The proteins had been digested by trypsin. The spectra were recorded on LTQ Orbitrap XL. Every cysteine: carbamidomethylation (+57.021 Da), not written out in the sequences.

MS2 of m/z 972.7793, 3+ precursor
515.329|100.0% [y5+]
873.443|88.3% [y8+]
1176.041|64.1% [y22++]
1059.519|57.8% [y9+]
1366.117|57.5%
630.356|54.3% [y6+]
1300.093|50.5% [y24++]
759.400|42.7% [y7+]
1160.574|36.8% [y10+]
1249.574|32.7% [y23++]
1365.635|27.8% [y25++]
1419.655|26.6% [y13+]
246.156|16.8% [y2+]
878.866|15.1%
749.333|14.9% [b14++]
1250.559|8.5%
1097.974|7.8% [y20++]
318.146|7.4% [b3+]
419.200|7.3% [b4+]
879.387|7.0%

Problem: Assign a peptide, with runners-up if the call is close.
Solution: SVMTFGVSHHLDADGSDTWNEN(+0.98)GLVAR
Match probability: 0.99

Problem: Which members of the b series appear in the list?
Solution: b3, b4 and b14.

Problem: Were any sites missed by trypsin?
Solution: None present.

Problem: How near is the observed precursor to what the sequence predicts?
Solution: The error is +0.6 ppm, given a calculated m/z of 972.7788.